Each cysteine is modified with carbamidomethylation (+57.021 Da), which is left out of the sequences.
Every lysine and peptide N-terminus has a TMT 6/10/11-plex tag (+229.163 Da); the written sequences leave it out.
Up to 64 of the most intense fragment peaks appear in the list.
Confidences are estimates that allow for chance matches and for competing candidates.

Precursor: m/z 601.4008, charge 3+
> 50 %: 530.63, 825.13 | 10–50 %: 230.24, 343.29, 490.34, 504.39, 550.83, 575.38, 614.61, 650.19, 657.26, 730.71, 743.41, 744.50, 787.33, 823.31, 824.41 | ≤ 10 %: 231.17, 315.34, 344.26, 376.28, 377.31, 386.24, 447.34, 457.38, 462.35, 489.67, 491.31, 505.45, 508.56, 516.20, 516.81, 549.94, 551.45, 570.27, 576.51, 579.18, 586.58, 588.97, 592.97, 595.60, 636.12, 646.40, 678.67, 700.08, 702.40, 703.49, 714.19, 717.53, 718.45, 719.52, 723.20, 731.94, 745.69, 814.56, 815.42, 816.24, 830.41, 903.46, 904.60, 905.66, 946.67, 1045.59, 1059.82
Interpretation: LFIVKPAAGAK [confident]
Chemical formula: C78[13C]12H151N16[15N]3O18; Cleavages seen: 9 of 10; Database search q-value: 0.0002; Protein: Uncharacterized protein (PAPYR_3144, A0ABQ8UMX9); Species: Paratrimastix pyriformis; Precursor neutral mass: 1801.181 Da; Stretches of unproven order: I3-V4
Interpreted peaks:
- b1, 343.29
- y1, 376.28
- y1 isotope, 377.31
- y2, 447.34
- b2, 490.34
- b2 isotope, 491.31
- y3, 504.39
- y3 isotope, 505.45
- b5++, 530.63
- y7++, 550.83
- y4, 575.38
- y4 isotope, 576.51
- b7++, 614.61
- y5, 646.40
- b8++, 650.19
- y9++, 657.26
- b9++, 678.67
- b4, 702.40
- b4 isotope, 703.49
- b10++, 714.19
- y10++, 730.71
- y6, 743.41
- y6 isotope, 744.50

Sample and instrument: The sample originates from Paratrimastix pyriformis. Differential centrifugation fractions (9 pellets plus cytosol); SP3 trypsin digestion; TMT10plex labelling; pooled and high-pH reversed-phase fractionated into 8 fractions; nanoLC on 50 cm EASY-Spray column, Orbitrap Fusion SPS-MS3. Sample conditions: material: cells; tmt channels: differential centrifugation subcellular fractions (LOPIT). Digested with trypsin. Acquisition details: instrument Orbitrap Fusion, fragmentation CID. The fragment scans are low resolution (about ±0.5 m/z).